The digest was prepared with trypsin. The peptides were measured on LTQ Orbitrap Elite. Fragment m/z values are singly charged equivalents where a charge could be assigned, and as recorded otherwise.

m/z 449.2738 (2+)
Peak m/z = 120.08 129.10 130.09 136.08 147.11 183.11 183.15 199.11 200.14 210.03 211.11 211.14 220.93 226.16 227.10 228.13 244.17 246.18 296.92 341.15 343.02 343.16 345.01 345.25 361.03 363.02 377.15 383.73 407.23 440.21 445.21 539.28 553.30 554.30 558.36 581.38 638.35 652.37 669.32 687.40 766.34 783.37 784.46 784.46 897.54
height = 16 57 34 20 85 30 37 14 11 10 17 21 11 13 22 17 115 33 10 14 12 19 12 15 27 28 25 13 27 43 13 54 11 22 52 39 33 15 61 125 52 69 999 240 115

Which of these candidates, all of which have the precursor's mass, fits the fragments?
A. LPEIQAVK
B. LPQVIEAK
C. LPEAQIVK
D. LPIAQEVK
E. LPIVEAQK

Answer: C

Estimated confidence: almost certain
Marked peaks: 147.11 y_1+, 246.18 y_2+, 244.17 y_4++, 558.36 y_5+, 687.40 y_6+, 784.46 y_7+, 211.14 b_2+, 539.28 b_5+, 652.37 b_6+, 129.10 y_1-H2O+, 130.09 y_1-NH3+, 383.73 y_7-H2O++, 183.15 a_2+, 897.54 p+, 199.11 int(PE-CO), 227.10 int(PE), 638.35 int(PEAQIV)